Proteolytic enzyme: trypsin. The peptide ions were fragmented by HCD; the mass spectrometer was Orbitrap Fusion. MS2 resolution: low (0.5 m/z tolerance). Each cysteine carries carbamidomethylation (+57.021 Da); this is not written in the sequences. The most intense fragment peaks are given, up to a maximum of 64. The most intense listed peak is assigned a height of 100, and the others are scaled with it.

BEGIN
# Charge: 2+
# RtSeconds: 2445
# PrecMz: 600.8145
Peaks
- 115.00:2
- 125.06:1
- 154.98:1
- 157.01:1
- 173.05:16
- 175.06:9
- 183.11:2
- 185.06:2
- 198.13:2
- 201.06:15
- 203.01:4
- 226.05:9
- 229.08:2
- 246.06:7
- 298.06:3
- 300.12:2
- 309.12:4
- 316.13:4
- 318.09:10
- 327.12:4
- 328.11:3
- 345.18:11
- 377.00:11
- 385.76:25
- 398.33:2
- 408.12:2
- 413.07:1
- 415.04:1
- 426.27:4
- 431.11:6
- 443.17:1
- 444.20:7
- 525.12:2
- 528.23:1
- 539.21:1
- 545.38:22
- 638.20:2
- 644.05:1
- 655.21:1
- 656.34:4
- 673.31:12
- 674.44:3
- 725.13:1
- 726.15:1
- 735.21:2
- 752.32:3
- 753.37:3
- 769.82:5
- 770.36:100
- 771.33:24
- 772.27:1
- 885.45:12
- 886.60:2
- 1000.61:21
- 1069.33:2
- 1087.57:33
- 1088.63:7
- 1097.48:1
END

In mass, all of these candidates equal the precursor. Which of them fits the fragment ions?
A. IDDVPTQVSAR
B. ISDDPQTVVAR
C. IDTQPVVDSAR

Choice B (ISDDPQTVVAR).

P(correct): 99%
Matched peaks: 175.06 is y1 | 246.06 is y2 | 345.18 is y3 | 444.20 is y4 | 545.38 is y5 | 673.31 is y6 | 770.36 is y7 | 385.76 is y7^2+ | 885.45 is y8 | 1000.61 is y9 | 1087.57 is y10 | 201.06 is b2 | 316.13 is b3 | 431.11 is b4 | 327.12 is y3-18 | 426.27 is y4-18 | 752.32 is y7-18 | 753.37 is y7-17 | 183.11 is b2-18 | 298.06 is b3-18 | 173.05 is a2 | 674.44 is y6 isotope | 771.33 is y7 isotope | 886.60 is y8 isotope | 1088.63 is y10 isotope